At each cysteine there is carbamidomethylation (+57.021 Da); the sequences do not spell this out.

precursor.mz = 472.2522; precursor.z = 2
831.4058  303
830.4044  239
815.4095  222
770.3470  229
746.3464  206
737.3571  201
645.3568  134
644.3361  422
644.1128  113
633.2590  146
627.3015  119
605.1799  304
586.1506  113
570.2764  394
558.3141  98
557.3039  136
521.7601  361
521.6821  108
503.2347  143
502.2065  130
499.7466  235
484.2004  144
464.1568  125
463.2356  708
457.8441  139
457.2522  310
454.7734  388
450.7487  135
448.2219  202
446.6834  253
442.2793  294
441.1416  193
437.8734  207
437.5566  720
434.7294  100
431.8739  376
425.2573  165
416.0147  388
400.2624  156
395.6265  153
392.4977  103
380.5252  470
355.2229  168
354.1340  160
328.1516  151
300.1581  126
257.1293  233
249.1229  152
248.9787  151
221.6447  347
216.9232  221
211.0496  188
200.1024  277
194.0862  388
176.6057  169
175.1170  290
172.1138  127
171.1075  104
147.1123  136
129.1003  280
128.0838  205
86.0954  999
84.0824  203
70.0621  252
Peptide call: IGESDPAVR
Probability correct: 90%
PTMs: none
Formula: C39H66N12O15
Precursor error: +13.5 ppm
Share of listed intensity explained: 27%
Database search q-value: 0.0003
Protein match: DUF4268 domain-containing protein (HFX_0897, I3R308)
Residues: 141-149
Identified fragments: imm L/I = 86.0954; y1+ = 175.1170; y4++ = 221.6447; b3+ = 300.1581; y4-NH3+ = 425.2573; y4+ = 442.2793; precursor-H2O++ = 463.2356; b5-H2O+ = 484.2004; b5+ = 502.2065; y5+ = 557.3039; y6-NH3+ = 627.3015; y6+ = 644.3361; y8+ = 830.4044

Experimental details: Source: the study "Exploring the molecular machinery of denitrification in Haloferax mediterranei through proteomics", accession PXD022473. Sample: Haloferax mediterranei ATCC 33500. The sample: strain: R-4 (ATCC 33500); material: membrane fraction (detergent micelles); genotype: wild type; treatment: anaerobic with 50 mM nitrate (denitrifying); time: 6 days anaerobic incubation; medium: 20% salt water with 0.5% yeast extract; extract: Triton X-100 solubilised membrane proteins; method: reversed-phase peptide LC, positive ESI QTOF, Auto MS/MS. The enzyme used for digestion was trypsin. Method used for fragmentation: CID.